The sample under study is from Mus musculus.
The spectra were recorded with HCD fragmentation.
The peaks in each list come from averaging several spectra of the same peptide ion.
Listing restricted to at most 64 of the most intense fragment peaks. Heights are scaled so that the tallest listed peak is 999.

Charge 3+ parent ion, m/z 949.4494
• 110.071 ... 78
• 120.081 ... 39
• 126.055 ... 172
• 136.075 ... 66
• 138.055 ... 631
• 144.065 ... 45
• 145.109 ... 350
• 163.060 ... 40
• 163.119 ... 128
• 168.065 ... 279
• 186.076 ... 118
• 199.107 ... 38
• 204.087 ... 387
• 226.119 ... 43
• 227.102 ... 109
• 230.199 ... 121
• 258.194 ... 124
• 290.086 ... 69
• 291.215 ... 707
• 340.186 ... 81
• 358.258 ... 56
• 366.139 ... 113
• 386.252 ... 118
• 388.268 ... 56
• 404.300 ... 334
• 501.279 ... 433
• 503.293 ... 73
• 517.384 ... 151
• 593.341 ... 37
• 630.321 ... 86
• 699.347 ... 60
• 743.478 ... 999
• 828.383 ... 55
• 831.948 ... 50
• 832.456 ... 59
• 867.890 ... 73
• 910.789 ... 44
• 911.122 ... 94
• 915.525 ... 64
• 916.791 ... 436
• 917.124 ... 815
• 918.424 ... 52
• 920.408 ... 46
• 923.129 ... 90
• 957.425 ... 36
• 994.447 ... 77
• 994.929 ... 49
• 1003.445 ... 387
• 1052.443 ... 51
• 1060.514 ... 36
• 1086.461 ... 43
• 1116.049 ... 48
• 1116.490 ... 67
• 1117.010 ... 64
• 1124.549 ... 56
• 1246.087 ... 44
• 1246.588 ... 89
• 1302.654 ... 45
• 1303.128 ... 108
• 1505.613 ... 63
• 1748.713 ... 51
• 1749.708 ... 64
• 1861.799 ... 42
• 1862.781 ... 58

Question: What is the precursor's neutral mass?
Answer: That works out to 2845.326 Da: (m/z − 1.00728) × 3.

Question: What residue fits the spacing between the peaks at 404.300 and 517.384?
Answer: Here the gap is 113.084, a match for leucine or isoleucine (L/I) with its residue mass of 113.084.

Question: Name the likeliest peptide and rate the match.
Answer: [+144.1021]-LGADES[+79.9663]EEEGRSFSNVGDPEIIK[+144.1021]
P(correct): 98%

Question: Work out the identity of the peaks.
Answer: imm(F) = 120.081, cleaved tag = 145.109, internal PE-CO = 199.107, internal PE = 227.102, a1 = 230.199, b1 = 258.194, y1 = 291.215, internal PEI = 340.186, a3 = 358.258, b3 = 386.252, y2 = 404.300, b4 = 501.279, y3 = 517.384, b5 = 630.321, b6-H3PO4 = 699.347, y5 = 743.478, b7-H3PO4 = 828.383, y14^2 = 831.948, y14^2 M+1 = 832.456, b15-H3PO4^2 = 867.890, y7 = 915.525, p-H3PO4^3 = 916.791, p-H3PO4^3 M+1 = 917.124, b8-H3PO4 = 957.425, b17^2 = 994.929, b18-H3PO4^2 = 1003.445, b18^2 = 1052.443, b9-H3PO4 = 1086.461, b20-H3PO4^2 = 1116.490, b20-H3PO4^2 M+1 = 1117.010, y19-H3PO4^2 = 1124.549, y22-H3PO4^2 = 1246.087, y22-H3PO4^2 M+1 = 1246.588

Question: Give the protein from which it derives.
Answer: Nardilysin (Nrdc, Q8BHG1), residues 80 to 102.

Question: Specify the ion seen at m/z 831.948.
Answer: Ion: y14^2. m/z: 831.948. Corresponds to the last 14 residues (GRSFSNVGDPEIIK), charge 2+.